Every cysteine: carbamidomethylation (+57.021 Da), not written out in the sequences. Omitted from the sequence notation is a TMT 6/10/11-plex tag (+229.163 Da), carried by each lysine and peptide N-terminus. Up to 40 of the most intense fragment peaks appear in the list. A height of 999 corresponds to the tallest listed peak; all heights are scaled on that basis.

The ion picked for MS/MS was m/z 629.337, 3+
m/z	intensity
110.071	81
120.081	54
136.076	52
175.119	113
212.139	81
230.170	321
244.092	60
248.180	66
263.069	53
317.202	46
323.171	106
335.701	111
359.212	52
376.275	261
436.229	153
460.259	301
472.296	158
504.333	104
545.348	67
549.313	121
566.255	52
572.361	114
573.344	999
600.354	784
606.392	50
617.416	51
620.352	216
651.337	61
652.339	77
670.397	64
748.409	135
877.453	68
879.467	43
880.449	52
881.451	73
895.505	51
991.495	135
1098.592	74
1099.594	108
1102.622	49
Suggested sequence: TELPPQNEQAIFNR (99%)
Theoretical neutral mass: 1884.9897 Da | Bond coverage: 10 of 13 | Protein: Protein HflC (hflC, A0A6P1ZMA4) | Location: 168-181
Peak labels: y1 (175.119), y3 (436.229), y4 (549.313), y5 (620.352), y6 (748.409), y7 (877.453), y8 (991.495), b2 (460.259), b3 (573.344), b4 (670.397), b6 (895.505), a3 (545.348), internal-NE (244.092), internal-PPQ (323.171), internal-PPQNE (566.255), immonium F (120.081), intact tag (230.170)

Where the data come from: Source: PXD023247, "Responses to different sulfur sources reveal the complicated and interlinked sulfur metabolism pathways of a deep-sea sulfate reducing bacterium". The specimen is from Oceanidesulfovibrio marinus. Sample details: run type: fraction series; strain: CS1; material: cells. The digestion used trypsin. How were the spectra acquired? On Q Exactive Plus, using HCD.